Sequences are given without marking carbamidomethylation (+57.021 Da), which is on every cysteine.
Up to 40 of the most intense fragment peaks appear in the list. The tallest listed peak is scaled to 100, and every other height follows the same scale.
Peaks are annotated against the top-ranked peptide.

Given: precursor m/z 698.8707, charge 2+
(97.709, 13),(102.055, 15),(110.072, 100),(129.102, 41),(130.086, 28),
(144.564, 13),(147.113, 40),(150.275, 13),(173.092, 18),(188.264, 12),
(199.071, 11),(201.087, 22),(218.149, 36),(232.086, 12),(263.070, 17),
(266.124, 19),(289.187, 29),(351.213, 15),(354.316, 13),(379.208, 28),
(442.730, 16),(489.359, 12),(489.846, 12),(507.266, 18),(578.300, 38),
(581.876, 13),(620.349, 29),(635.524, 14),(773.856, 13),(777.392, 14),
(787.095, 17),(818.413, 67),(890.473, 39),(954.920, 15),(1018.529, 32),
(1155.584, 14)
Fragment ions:
147.113	y(1) +K
218.149	y(2) +A
289.187	y(3) +A
777.392	y(7)
890.473	y(8) +L
1018.529	y(9) +Q
1155.584	y(10) +H
578.300	y(10)^2+
379.208	b(4)
507.266	b(5) +Q
620.349	b(6) +L
129.102	y(1)-H2O
130.086	y(1)-NH3
351.213	a(4)
266.124	int. HQ
110.072	H immonium
Assignment: AAVHQLCQSLAAK, probability 0.99
Molecular formula: C59H101N19O18S
Error: -1.7 ppm
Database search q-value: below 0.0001
Protein match: Dihydropteridine reductase (A0A8C4FEM5)
Protein positions: 149-161
Measured neutral mass: 1395.727 Da

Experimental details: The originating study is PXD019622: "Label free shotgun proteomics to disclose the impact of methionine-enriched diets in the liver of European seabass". Species of origin: Dicentrarchus labrax. The sample: material: liver; time: 85 days of feeding. The protease used was trypsin. Spectra were acquired on Q Exactive.